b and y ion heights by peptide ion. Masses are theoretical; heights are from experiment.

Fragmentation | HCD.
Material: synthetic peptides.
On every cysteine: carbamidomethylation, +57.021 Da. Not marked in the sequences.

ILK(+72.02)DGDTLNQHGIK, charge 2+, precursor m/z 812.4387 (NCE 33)
147.1128 22 y1
227.1754 18 b2
260.1969 7 y2
317.2183 21 y3
427.2915 19 b3
454.2773 36 y4
542.3184 7 b4
582.3358 14 y5
696.3787 29 y6
699.3546 34 y12²⁺
755.8966 12 y13²⁺
809.4628 17 y7
910.5105 41 y8
1025.5375 11 y9
1082.5588 66 y10
1197.5858 100 y11
1397.7019 46 y12
1510.7860 5 y13

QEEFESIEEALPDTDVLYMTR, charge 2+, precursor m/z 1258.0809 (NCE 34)
175.1190 19 y1
258.1085 14 b2
276.1666 5 y2
387.1510 19 b3
407.2071 8 y3
534.2195 5 b4
570.2704 11 y4
663.2620 4 b5
683.3545 9 y5
750.2941 3 b6
782.4229 34 y6
863.3781 2 b7
897.4499 5 y7
992.4207 1 b8
998.4976 38 y8
1113.5245 5 y9
1210.5773 100 y10
1323.6613 24 y11
1394.6985 21 y12
1523.7410 12 y13
1652.7836 20 y14
1765.8677 5 y15
1852.8997 7 y16
1981.9423 2 y17

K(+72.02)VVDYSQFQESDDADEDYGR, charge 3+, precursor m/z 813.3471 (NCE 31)
175.1190 60 y1
232.1404 45 y2
300.1918 88 b2
382.6949 11 b6²⁺
395.2037 89 y3
399.2602 47 b3
413.1723 6 y7²⁺
446.7242 3 b7²⁺
510.2307 52 y4
514.2871 60 b4
520.2584 6 b8²⁺
528.1993 6 y9²⁺
571.7153 8 y10²⁺
584.2877 8 b9²⁺
639.2733 69 y5
648.8090 10 b10²⁺
677.3505 45 b5
692.3250 6 b11²⁺
700.2659 3 y12²⁺
754.3002 75 y6
764.3825 44 b6
807.3519 2 b13²⁺
825.3373 88 y7
892.4411 59 b7
940.3643 60 y8
1039.5095 15 b8
1055.3912 54 y9
1142.4232 100 y10
1167.5681 1 b9
1271.4658 80 y11
1296.6107 1 b10
1383.6427 1 b11
1399.5244 7 y12
1546.5929 6 y13

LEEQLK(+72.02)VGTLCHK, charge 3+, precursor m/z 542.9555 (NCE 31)
147.1128 27 y1
243.1339 25 b2
284.1717 19 y2
329.6707 2 y5²⁺
372.1765 4 b3
407.2213 5 b6²⁺
500.2351 10 b4
557.2864 1 y4
613.3192 14 b5
715.3556 11 y6
757.3876 11 y12²⁺
813.4352 2 b6
814.4240 100 y7